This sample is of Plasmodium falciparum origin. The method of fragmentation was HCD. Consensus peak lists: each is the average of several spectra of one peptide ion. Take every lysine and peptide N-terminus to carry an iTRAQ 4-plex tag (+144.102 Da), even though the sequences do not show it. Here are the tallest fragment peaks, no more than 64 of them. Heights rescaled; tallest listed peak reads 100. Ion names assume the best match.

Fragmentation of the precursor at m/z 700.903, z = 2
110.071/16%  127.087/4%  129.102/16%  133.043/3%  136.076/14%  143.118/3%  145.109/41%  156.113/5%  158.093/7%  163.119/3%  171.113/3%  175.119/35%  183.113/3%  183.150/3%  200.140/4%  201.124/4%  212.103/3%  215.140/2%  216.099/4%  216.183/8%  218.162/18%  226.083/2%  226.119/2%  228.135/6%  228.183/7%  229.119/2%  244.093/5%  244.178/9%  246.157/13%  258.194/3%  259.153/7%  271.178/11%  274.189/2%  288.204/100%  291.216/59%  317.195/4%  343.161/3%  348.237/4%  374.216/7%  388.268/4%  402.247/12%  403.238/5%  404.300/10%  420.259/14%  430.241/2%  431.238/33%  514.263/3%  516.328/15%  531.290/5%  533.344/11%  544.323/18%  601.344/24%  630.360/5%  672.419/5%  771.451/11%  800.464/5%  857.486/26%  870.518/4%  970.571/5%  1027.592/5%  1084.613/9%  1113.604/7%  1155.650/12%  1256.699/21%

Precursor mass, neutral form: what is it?
1399.791 Da, i.e. (m/z − 1.00728) × 2.

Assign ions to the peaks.
288.204: y2; 145.109: tag ion; 175.119: y1; 431.238: b4; 857.486: y8; 601.344: b6; 544.323: b5; 218.162: a1; 516.328: a5; 246.157: b1; 1155.650: y12; 771.451: b8; 271.178: y2-NH3; 1084.613: y11; 374.216: b3; 1113.604: b11; 158.093: y1-NH3; 228.135: internal-VQ; 800.464: y7; 1027.592: y10; 630.360: y5; 970.571: y9; 531.290: y4; 403.238: a4; 244.093: internal-QD; 870.518: b9; 200.140: internal-VQ-CO; 216.099: internal-QD-CO; 317.195: b2; 201.124: internal-DI-CO; 171.113: internal-GI; 143.118: internal-GI-CO; 343.161: internal-VQD; 514.263: y4-NH3; 229.119: internal-DI

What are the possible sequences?
TAGGIGVAVQDIR
Certainty: 0.99

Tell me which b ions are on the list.
b1, b2, b3, b4, b5, b6, b8, b9 and b11.

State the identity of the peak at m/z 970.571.
The annotation at m/z 970.571 is y9, which stands for the last 9 residues (IGVAVQDIR), charge 1+.

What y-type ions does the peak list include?
y1, y2, y4, y5, y7, y8, y9, y10, y11 and y12.